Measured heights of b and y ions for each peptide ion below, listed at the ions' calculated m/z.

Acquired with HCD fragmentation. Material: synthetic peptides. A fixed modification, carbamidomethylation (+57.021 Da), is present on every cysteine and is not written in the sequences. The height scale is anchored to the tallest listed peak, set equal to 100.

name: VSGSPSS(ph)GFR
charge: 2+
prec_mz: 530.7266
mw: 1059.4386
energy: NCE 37
mz_values: [175.119, 187.108, 244.129, 322.187, 331.161, 365.650, 379.209, 409.166, 428.214, 546.207, 730.292, 817.324, 874.345, 961.378]
intensity_values: [40.99, 70.02, 12.00, 7.00, 5.00, 100.00, 50.00, 7.00, 9.00, 4.00, 37.99, 5.00, 18.01, 18.99]
label: ["y1+", "b2+", "b3+", "y2+", "b4+", "y6++", "y3+", "y7++", "b5+", "y4+", "y6+", "y7+", "y8+", "y9+"]

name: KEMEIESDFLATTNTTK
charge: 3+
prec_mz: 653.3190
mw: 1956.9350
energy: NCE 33
mz_values: [147.113, 248.160, 258.145, 349.208, 463.251, 518.228, 564.299, 631.312, 665.346, 736.384, 760.355, 849.468, 962.414, 1109.482]
intensity_values: [5.00, 5.00, 3.00, 13.00, 12.00, 9.00, 29.00, 25.00, 62.01, 100.00, 17.00, 30.00, 79.00, 60.01]
label: ["y1+", "y2+", "b2+", "y3+", "y4+", "b4+", "y5+", "b5+", "y6+", "y7+", "b6+", "y8+", "b8+", "b9+"]

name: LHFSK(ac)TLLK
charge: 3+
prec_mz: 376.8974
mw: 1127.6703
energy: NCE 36
mz_values: [147.113, 187.144, 251.150, 260.197, 373.281, 398.219, 474.329, 485.251, 655.356]
intensity_values: [50.00, 29.00, 100.00, 38.99, 10.00, 39.99, 11.00, 6.00, 2.00]
label: ["y1+", "y3++", "b2+", "y2+", "y3+", "b3+", "y4+", "b4+", "b5+"]

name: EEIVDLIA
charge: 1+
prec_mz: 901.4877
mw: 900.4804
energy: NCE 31
mz_values: [203.139, 259.092, 372.177, 471.245, 586.272, 699.356, 812.440]
intensity_values: [7.00, 100.00, 100.00, 35.01, 96.00, 50.00, 5.00]
label: ["y2+", "b2+", "b3+", "b4+", "b5+", "b6+", "b7+"]

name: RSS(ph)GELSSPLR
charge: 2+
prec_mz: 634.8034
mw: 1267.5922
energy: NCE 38
mz_values: [175.119, 244.140, 385.256, 472.288, 559.320, 597.203, 672.404, 801.446, 858.468]
intensity_values: [100.00, 15.00, 18.99, 16.00, 20.00, 6.00, 31.01, 6.00, 45.00]
label: ["y1+", "b2+", "y3+", "y4+", "y5+", "b5+", "y6+", "y7+", "y8+"]

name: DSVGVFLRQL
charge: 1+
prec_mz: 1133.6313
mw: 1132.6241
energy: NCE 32
mz_values: [359.156, 416.262, 458.225, 605.293, 676.414, 718.377, 874.478, 1002.537, 1018.604]
intensity_values: [8.00, 3.00, 7.00, 6.00, 3.00, 2.00, 16.00, 7.00, 100.00]
label: ["b4+", "y3+", "b5+", "b6+", "y5+", "b7+", "b8+", "b9+", "y9+"]

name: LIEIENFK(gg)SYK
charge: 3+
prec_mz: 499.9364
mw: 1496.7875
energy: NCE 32
mz_values: [147.113, 227.175, 310.176, 356.218, 393.711, 397.208, 450.732, 469.302, 515.254, 571.796, 639.346, 692.859, 786.414, 900.457, 1029.500, 1142.584, 1271.627]
intensity_values: [56.98, 56.98, 37.01, 37.01, 7.00, 100.00, 6.00, 5.00, 7.00, 7.00, 83.98, 8.00, 58.98, 70.02, 100.00, 31.01, 7.00]
label: ["y1+", "b2+", "y2+", "b3+", "y5++", "y3+", "y6++", "b4+", "y7++", "y8++", "y4+", "y10++", "y5+", "y6+", "y7+", "y8+", "y9+"]

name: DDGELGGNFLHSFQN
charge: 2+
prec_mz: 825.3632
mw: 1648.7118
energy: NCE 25
mz_values: [133.061, 231.061, 261.119, 288.083, 408.188, 417.125, 495.220, 530.209, 560.762, 587.231, 617.304, 621.773, 632.279, 644.252, 681.826, 695.307, 710.336, 745.363, 758.295, 759.336, 892.431, 905.364, 1006.474, 1018.448, 1063.496, 1120.517, 1155.506, 1233.601, 1242.539, 1389.607]
intensity_values: [15.00, 15.00, 27.00, 30.00, 4.00, 97.02, 5.00, 36.01, 2.00, 12.00, 17.00, 2.00, 24.00, 3.00, 6.00, 7.00, 8.00, 18.01, 5.00, 22.00, 14.00, 7.00, 10.00, 3.00, 27.00, 100.00, 5.00, 34.01, 5.00, 10.00]
label: ["y1+", "b2+", "y2+", "b3+", "y3+", "b4+", "y4+", "b5+", "y10++", "b6+", "y11++", "b12++", "y5+", "b7+", "y12++", "b13++", "y13++", "y6+", "b8+", "b14++", "y7+", "b9+", "y8+", "b10+", "y9+", "y10+", "b11+", "y11+", "b12+", "b13+"]

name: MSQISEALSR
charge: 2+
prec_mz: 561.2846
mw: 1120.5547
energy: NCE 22
mz_values: [175.119, 219.080, 262.151, 331.677, 347.138, 375.235, 446.272, 452.248, 460.222, 495.764, 547.254, 575.315, 662.347, 676.297, 747.334, 775.431, 860.418, 903.489, 947.450, 990.521]
intensity_values: [6.00, 12.00, 13.00, 1.00, 39.99, 9.00, 15.00, 36.01, 29.00, 16.00, 5.00, 18.99, 100.00, 2.00, 3.00, 49.00, 4.00, 15.00, 1.00, 15.00]
label: ["y1+", "b2+", "y2+", "y6++", "b3+", "y3+", "y4+", "y8++", "b4+", "y9++", "b5+", "y5+", "y6+", "b6+", "b7+", "y7+", "b8+", "y8+", "b9+", "y9+"]